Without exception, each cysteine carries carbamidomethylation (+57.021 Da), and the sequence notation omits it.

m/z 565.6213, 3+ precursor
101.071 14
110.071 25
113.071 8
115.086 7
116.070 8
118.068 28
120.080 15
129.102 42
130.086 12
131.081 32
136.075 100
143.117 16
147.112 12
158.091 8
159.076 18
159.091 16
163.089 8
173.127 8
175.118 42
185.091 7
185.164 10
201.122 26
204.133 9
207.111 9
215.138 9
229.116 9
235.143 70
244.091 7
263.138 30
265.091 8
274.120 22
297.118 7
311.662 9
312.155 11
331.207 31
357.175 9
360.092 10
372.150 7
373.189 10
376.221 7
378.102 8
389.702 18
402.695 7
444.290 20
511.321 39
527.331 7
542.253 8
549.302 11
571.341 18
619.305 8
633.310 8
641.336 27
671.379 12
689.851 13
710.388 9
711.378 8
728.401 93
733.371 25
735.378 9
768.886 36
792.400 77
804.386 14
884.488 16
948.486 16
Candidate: YVLDQQGVGGSM[Oxidation]IGVR
Posterior probability: 99%
Could also be: n/a
Elemental formula: C72H119N21O24S
Mass error: -2.2 ppm
Cleavages seen: 10 of 15
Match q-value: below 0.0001
Observed mass: 1693.842 Da
Residues whose order the peaks leave open: Y1-V2, D4-Q5, G10-M12, G14-V15
Peak identities: Q immonium (101.07), Y immonium (136.08), y1-NH3 (158.09), y1 (175.12), a2 (235.14), b2 (263.14), y3 (331.21), int LDQ (357.18), int DQQ (372.15), b3 (376.22), y4 (444.29), y5-CH4SO (527.33), b5 (619.31), y7-CH4SO (671.38), y8-CH4SO (728.40), y7 (735.38), y8 (792.40), b7 (804.39), y10-CH4SO (884.49), y10 (948.49)

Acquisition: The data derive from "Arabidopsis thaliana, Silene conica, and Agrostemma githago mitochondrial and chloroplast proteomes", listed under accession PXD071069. The sample: organism: Arabidopsis thaliana; strain: Col-0; material: purified chloroplasts from rosette leaves; time: about 9 weeks after sowing; medium: potting mix, short day (10 h light); extract: PreOmics iST lysis, S-trap tryptic digest. Proteolysis was carried out with trypsin. Measured on Q Exactive HF (HCD).